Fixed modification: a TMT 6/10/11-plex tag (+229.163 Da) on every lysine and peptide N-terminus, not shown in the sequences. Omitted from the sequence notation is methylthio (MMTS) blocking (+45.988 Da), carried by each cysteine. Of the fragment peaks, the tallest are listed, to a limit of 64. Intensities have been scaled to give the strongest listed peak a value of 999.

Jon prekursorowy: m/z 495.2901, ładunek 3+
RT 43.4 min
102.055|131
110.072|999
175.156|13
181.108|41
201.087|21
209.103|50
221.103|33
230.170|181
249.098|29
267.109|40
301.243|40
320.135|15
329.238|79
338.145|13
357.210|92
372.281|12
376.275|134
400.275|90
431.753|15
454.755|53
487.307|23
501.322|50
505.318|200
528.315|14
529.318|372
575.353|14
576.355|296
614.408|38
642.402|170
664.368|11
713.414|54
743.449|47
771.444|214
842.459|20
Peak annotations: 376.275 y1 +K, 505.318 y2 +E, 576.355 y3 +A, 713.414 y4 +H, 357.210 y4++, 842.459 y5 +E, 329.238 b1 +V, 400.275 b2 +A, 529.318 b3 +E, 642.402 b4 +I, 771.444 b5 +E, 454.755 b6++ +H, 487.307 y2-H2O, 301.243 a1, 372.281 a2, 501.322 a3, 614.408 a4, 743.449 a5, 181.108 int(HA-CO), 201.087 int(AE), 209.103 int(HA), 249.098 int(EH-H2O), 267.109 int(EH), 320.135 int(EHA-H2O), 338.145 int(EHA), 102.055 imm E, 110.072 imm H, 230.170 tag ion
Best candidate: VAEIEHAEK
Certainty: 99%
PTMs: only the fixed ones; Elemental formula: C60[13C]8H112N14[15N]2O20; Calculated monoisotopic mass: 1482.8448 Da; Mass error: +2.5 ppm; Intensity explained: 97%; Cleavages seen: 8 of 8; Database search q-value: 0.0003; Species: Oryctolagus cuniculus; Observed mass: 1482.848 Da

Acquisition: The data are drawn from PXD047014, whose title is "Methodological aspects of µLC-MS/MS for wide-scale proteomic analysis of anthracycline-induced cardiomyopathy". Source organism: Oryctolagus cuniculus. The sample: strain: New Zealand White; material: left ventricular myocardium; tmt channels: daunorubicin-treated and saline control, 3 animals each. Digestion of the proteins employed trypsin. The peptide ions were fragmented by HCD; the mass spectrometer was Q Exactive.